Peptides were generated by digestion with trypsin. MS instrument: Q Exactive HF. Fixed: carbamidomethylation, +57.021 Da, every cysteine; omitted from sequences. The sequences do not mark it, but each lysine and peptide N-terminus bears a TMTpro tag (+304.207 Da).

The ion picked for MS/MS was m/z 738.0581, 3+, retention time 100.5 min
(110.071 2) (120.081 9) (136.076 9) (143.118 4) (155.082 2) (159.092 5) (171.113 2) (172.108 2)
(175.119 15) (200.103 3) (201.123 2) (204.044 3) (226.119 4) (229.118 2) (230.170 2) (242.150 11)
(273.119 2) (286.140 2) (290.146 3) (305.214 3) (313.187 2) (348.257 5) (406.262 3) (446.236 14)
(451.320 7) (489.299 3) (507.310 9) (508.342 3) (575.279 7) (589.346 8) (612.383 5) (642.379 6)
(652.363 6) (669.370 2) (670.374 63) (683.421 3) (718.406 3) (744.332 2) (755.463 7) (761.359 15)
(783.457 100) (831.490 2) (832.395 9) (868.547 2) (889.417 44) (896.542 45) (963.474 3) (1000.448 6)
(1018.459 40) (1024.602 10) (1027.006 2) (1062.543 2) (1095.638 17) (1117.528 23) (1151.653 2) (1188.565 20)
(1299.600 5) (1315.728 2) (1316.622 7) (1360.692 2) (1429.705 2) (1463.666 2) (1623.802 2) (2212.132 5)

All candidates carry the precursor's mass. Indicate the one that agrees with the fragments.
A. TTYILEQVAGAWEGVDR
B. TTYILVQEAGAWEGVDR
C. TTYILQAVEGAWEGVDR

C.

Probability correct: 0.99
Interpreted peaks: y1 (175.12) | y2 (290.15) | y4 (446.24) | y5 (575.28) | y6 (761.36) | y7 (832.40) | y8 (889.42) | y9 (1018.46) | y10 (1117.53) | y11 (1188.57) | y12 (1316.62) | y13 (1429.71) | b1 (406.26) | b2 (507.31) | b3 (670.37) | b4 (783.46) | b5 (896.54) | b6 (1024.60) | b7 (1095.64) | y2-17 (273.12) | y6-17 (744.33) | y9-18 (1000.45) | y12-17 (1299.60) | b2-18 (489.30) | b3-18 (652.36) | a3 (642.38) | a4 (755.46) | a5 (868.55) | int(AV-28) (143.12) | int(AV) (171.11) | int(QA-28) (172.11) | int(QA) (200.10) | int(VE-28) (201.12) | int(VE) (229.12) | int(LQ) (242.15) | int(VEG) (286.14) | int(LQA) (313.19) | Imm-Y (136.08) | Imm-W (159.09) | intact tag (305.21)